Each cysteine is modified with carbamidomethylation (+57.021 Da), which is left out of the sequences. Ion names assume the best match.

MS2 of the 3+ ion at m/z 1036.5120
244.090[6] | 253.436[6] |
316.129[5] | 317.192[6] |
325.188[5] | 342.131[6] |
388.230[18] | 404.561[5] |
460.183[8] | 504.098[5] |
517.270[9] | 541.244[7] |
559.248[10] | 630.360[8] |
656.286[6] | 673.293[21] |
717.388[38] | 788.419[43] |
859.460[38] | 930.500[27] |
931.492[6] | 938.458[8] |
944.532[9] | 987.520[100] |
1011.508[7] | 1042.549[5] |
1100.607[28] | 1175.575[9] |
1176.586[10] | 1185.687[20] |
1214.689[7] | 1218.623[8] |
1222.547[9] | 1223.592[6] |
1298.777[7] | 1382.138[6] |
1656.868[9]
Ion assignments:
- y11+, 987.520
- y8+, 788.419
- y7+, 717.388
- y9+, 859.460
- y12+, 1100.607
- y10+, 930.500
- b6+, 673.293
- y4+, 388.230
- b5+, 559.248
- y5+, 517.270
- y17+, 1656.868
- b4+, 460.183
- y6+, 630.360
- b5-H2O+, 541.244
- int. PED, 342.131
- y3+, 317.192
- int. PNI, 325.188
- int. EW, 316.129
Peptide: GSEWVNPEDPNIIAENELLGAAASIEAAAR
Est. probability: 90%
Modifications: none
Error: -2.1 ppm
Matched intensity: 73%
Backbone bonds with an ion: 14 of 29
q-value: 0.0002
Organism: Nematostella vectensis
Precursor neutral mass: 3106.514 Da
Residues the ladder does not order: G1-W4, P7-I13, A14-L18, A28-R30

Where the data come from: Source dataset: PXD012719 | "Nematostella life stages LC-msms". Sampled organism(s): Nematostella vectensis. Digestion enzyme: trypsin. Acquisition: HCD on Q Exactive.